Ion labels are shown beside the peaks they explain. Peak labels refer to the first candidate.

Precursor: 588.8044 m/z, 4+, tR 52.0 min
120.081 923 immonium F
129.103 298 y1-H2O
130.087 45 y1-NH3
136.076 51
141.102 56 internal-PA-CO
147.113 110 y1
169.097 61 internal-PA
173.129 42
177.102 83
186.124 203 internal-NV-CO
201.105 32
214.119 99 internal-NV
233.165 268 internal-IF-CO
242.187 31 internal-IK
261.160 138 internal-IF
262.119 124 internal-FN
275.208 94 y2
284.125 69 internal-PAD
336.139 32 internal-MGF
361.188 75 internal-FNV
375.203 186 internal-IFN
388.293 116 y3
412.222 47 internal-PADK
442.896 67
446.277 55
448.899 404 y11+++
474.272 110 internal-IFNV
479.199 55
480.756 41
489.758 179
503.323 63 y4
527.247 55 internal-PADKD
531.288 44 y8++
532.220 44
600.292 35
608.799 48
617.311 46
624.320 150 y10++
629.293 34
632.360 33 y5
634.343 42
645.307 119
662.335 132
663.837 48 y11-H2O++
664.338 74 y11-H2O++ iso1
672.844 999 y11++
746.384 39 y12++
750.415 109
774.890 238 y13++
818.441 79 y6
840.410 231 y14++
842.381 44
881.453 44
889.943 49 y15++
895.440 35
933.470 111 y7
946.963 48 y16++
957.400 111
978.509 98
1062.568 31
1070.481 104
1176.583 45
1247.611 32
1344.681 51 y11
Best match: [Carbamyl]-RIFNVMGFPADKDWEDIKK
Reliability: 0.90
Next best: none in contention
Explained intensity: 77%
Cleavages seen: 15 of 18
Protein: Cyclin-dependent kinase 8 (CDK8, P49336)
Position in protein: 254-272
Observed mass: 2351.188 Da

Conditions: The sample under study is from Homo sapiens. The method of fragmentation was HCD.